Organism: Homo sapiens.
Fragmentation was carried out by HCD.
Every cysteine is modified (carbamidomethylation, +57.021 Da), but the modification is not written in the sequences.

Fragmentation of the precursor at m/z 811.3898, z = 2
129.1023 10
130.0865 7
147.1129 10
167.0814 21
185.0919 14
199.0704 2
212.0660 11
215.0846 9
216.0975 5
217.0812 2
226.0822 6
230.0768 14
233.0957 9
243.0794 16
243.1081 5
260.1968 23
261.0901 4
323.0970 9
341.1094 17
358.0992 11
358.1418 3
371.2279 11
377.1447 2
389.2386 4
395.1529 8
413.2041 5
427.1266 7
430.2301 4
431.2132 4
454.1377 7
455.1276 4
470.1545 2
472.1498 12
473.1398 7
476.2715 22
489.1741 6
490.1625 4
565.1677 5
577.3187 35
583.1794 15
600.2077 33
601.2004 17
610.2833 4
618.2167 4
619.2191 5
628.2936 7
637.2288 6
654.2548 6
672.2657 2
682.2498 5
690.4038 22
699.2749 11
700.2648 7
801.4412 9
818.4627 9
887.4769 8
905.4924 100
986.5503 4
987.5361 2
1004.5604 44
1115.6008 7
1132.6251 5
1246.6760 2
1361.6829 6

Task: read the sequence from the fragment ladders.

Precursor m/z = 811.3898, charge = 2+, neutral mass = 1620.765 Da.

Starting from water plus a proton (19.018), the y series reads from the C-terminus:
y1 147.1129: +128.0951 = K
y2 260.1968: +113.0839 = L/I
y3 389.2386: +129.0418 = E
y4 476.2715: +87.0329 = S
y5 577.3187: +101.0472 = T
y6 690.4038: +113.0851 = L/I
y7 818.4627: +128.0589 = Q
y8 905.4924: +87.0297 = S
y9 1004.5604: +99.0680 = V
y10 1132.6251: +128.0647 = Q
y12 1361.6829: +229.0578 = a gap that may be D + N (this step gives no order)
Gap between the last y ion and the whole peptide (MH+): 260.09 = a gap that may be E + M (this step gives no order)

Beginning at a proton (1.007), read the b ions from the N-terminus:
b2 261.0901: +260.0828 = a gap that may be E + M (this step gives no order)
b4 490.1625: +229.0724 = a gap that may be D + N (this step gives no order)
b5 618.2167: +128.0542 = Q

What the steps support is <260.0828><229.0724>QVSQLTSELK; they leave the rest open. L = Leu or Ile.

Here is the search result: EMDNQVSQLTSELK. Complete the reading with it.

EM weighs 260.083, for the gap of 260.0828.
DN weighs 229.070, for the gap of 229.0724.
Its calculated mass is 1620.767 Da, and the precursor gives 1620.765.

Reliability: 0.99
Peak identities:
129.1023: y1-H2O
130.0865: y1-NH3
147.1129: y1
199.0704: internal-SE-H2O
216.0975: internal-SQ
217.0812: internal-SE
230.0768: internal-DN
233.0957: a2
243.0794: b2-H2O
243.1081: internal-NQ
260.1968: y2
261.0901: b2
371.2279: y3-H2O
389.2386: y3
430.2301: internal-SQLT
431.2132: internal-LTSE
472.1498: b4-H2O
476.2715: y4
489.1741: internal-MDNQ
490.1625: b4
577.3187: y5
600.2077: b5-H2O
618.2167: b5
690.4038: y6
699.2749: b6-H2O
700.2648: b6-NH3
801.4412: y7-NH3
818.4627: y7
887.4769: y8-H2O
905.4924: y8
986.5503: y9-H2O
987.5361: y9-NH3
1004.5604: y9
1115.6008: y10-NH3
1132.6251: y10
1361.6829: y12